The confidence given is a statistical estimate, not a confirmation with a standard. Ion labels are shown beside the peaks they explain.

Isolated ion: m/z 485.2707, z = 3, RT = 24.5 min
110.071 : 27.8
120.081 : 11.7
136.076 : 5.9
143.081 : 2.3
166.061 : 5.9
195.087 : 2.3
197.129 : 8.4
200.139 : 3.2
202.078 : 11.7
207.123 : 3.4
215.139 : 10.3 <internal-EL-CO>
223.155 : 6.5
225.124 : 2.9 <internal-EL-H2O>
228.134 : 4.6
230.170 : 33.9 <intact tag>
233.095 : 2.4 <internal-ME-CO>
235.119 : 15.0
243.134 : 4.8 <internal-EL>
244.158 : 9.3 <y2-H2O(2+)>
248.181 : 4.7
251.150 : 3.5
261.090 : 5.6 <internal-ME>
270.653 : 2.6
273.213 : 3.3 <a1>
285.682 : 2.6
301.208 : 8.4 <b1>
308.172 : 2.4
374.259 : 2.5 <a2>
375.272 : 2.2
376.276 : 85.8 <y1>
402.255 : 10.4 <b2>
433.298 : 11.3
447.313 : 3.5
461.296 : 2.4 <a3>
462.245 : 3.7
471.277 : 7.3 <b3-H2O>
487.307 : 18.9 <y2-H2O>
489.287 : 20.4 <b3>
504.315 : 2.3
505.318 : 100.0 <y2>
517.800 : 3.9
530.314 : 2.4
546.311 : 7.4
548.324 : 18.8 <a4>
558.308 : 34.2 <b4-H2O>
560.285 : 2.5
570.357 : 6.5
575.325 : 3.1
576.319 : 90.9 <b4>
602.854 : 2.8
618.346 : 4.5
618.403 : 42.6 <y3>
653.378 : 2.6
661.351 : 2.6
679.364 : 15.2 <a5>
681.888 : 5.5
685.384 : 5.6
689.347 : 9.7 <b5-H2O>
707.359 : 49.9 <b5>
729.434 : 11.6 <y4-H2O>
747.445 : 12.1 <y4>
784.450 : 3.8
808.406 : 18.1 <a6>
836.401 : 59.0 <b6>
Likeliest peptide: [TMT6plex]-ATSSMELEK[TMT6plex] (99%)
Modifications: a TMT 6/10/11-plex tag on the N-terminus and a TMT 6/10/11-plex tag on K9; Elemental formula: C56[13C]8H110N12[15N]2O21S; Calculated mass: 1452.7900 Da; Explained intensity: 77%; Bond coverage: 8 of 8; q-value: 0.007; Protein: Elongation factor G (fusA, A0A1Z3W7D5); Residues: 679-687

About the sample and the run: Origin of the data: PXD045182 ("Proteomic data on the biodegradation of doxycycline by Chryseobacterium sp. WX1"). The sample was sourced from Chryseobacterium sp. P567. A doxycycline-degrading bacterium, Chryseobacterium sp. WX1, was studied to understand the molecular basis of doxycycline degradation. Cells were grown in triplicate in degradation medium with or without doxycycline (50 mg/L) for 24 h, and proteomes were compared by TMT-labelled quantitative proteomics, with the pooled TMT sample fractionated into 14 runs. Sample conditions: strain: WX1; material: cells; time: 24 h; medium: doxycycline degradation medium. The sample was digested using trypsin. Instrument and fragmentation method: Orbitrap Exploris 480, HCD.